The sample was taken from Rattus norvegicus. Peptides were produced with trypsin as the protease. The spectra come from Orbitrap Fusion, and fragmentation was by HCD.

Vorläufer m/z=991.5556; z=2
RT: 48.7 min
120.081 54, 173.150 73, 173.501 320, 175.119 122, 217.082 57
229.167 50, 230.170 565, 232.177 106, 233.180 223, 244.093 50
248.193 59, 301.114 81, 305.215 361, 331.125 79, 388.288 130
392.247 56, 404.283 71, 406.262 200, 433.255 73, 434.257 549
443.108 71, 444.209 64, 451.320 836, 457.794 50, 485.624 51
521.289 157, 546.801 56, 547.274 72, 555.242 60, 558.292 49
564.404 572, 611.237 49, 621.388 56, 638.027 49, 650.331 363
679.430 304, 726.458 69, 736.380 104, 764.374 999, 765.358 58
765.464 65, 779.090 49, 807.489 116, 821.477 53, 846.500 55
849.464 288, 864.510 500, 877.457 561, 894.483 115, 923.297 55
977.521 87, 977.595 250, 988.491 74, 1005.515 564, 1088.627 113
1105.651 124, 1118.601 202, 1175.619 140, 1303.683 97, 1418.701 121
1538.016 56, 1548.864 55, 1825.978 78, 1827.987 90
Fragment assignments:
  451.320 y1 +K[+304.2071]
  564.404 y2 +L
  679.430 y3 +D
  807.489 y4 +Q
  864.510 y5 +G
  977.595 y6 +L
  1105.651 y7 +Q
  1548.864 y11
  434.257 b1 +[+304.2071]-E
  521.289 b2 +S
  650.331 b3 +E
  764.374 b4 +N
  877.457 b5 +I
  1005.515 b6 +Q
  1118.601 b7 +L
  1175.619 b8 +G
  1303.683 b9 +Q
  1418.701 b10 +D
  846.500 y5-H2O
  1088.627 y7-NH3
  988.491 b6-NH3
  406.262 a1
  736.380 a4
  849.464 a5
  977.521 a6
  217.082 internal SE
  244.093 internal EN
  301.114 internal GQD
  331.125 internal SEN
  444.209 internal SENI
  305.215 cleaved tag
Candidate: [+304.2071]-ESENIQLGQDLK[+304.2071]
Conf.: confident, 99%
Other possibilities: none in contention
PTMs: a TMTpro tag on the N-terminus and a TMTpro tag on K12 | Elemental formula: C73[13C]14H146N18[15N]4O29 | Calculated mass: 1981.0977 Da | Share of listed intensity explained: 72% | Cleavages seen: 11 of 11 | Stretches of unproven order: none